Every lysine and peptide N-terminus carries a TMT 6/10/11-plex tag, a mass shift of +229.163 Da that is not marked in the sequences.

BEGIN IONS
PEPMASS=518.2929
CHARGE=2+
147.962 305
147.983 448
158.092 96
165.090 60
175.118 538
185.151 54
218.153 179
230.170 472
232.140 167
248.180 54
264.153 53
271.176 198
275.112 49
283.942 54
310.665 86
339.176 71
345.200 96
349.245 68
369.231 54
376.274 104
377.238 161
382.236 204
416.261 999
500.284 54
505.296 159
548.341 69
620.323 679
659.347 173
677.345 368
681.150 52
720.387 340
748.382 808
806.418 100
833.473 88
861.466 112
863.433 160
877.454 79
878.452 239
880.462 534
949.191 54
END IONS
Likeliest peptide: FQDGAIR 98%
Formula: C43[13C]4H75N12[15N]O13
Matched intensity: 61%
Cleavages seen: 6 of 6
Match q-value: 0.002
Neutral mass: 1034.571 Da
Residues whose order the peaks leave open: none
Peak labels:
158.092,y1-NH3
175.118,y1
230.170,whole tag
271.176,y2-NH3
349.245,a1
377.238,b1
416.261,y4
505.296,b2
620.323,b3
659.347,y6
677.345,b4
720.387,a5
748.382,b5
833.473,a6
861.466,b6

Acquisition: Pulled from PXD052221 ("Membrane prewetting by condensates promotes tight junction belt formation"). Organism of origin: Canis lupus familiaris. The sample: strain: MDCK-II. The peptides come from proteins digested with trypsin. Spectra were acquired on Orbitrap Fusion Lumos.